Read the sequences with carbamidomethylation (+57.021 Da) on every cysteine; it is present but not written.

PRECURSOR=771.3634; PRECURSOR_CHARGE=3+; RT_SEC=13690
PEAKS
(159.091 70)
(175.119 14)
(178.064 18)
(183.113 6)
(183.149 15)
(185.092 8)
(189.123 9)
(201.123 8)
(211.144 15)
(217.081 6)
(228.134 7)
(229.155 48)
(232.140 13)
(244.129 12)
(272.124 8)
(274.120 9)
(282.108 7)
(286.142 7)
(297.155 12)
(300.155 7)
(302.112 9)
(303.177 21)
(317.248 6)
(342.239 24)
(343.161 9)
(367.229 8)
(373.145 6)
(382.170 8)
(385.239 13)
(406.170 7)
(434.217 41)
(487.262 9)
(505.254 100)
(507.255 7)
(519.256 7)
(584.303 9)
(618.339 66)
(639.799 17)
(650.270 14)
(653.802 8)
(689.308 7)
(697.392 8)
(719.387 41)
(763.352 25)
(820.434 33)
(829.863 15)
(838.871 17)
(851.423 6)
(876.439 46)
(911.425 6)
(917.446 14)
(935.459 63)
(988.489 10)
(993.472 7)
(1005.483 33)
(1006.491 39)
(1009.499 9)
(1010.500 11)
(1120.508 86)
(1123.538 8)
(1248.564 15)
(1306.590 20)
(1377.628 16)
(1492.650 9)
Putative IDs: {"(pyro)-QAAQMHLIEDWADTTLAMAGR": "99%"}
Modifications: cyclisation to pyroglutamate on the N-terminus
Chemical formula: C99H154N28O32S2
Error: -1.8 ppm
Matched intensity: 68%
Bonds covered: 16 of 20
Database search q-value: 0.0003
Residues the ladder does not order: Q1-Q4, M5-H6
Fragment ions: 159.091 = W immonium, 175.119 = y1+, 217.081 = int. DT, 232.140 = y2+, 274.120 = int. AMA, 302.112 = int. DW, 303.177 = y3+, 382.170 = b4+, 434.217 = y4+, 505.254 = y5+, 618.339 = y6+, 650.270 = b6+, 653.802 = b11++, 719.387 = y7+, 763.352 = b7+, 820.434 = y8+, 838.871 = b15-H2O++, 876.439 = b8+, 917.446 = y9-H2O+, 935.459 = y9+, 988.489 = y10-H2O+, 1005.483 = b9+, 1006.491 = y10+, 1120.508 = b10+, 1306.590 = b11+, 1377.628 = b12+, 1492.650 = b13+

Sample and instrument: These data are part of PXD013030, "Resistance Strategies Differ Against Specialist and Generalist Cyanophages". Experimental condition: organism: Synechococcus; treatment: cyanophage infection. Peptides were produced with trypsin as the protease. The peptide ions were fragmented by HCD; the mass spectrometer was Q Exactive.